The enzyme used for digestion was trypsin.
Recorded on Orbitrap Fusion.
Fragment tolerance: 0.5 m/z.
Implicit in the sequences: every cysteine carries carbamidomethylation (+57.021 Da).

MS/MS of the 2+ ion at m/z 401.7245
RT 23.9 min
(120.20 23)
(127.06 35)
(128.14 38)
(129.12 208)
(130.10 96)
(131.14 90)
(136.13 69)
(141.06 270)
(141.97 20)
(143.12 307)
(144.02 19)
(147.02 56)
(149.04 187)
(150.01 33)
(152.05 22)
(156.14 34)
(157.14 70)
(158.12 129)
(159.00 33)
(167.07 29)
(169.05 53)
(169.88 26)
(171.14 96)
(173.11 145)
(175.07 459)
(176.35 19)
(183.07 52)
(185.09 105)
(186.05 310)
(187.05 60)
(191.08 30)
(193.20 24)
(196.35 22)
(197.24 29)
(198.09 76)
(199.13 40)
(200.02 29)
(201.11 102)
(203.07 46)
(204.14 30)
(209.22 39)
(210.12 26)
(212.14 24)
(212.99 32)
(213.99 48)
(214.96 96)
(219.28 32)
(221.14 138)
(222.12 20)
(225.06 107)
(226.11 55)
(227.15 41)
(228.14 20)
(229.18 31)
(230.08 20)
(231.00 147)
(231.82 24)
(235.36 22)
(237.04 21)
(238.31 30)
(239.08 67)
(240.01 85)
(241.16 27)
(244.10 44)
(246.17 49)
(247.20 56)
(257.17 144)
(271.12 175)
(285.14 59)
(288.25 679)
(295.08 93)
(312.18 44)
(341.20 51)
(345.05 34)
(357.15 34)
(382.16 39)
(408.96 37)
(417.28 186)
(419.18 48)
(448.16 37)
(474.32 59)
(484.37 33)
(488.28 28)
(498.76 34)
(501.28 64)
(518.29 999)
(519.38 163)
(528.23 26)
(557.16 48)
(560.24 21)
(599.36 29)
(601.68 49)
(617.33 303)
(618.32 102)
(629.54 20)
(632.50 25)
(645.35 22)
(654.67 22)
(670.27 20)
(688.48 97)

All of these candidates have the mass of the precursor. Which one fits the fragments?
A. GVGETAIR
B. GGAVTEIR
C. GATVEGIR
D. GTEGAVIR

B fits best. b and y ions matched to peaks: 6 for A, 9 for B, 6 for C and 5 for D.

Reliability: 99%
Ions assigned:
- y1-H2O, 157.14
- a3 or y1-NH3, 158.12
- y1, 175.07
- b3, 186.05
- a4, 257.17
- y2-NH3, 271.12
- b4, 285.14
- y2, 288.25
- y3, 417.28
- y4-NH3, 501.28
- y4, 518.29
- y4 13C, 519.38
- y5-H2O, 599.36
- y5, 617.33
- y5 13C, 618.32
- y6, 688.48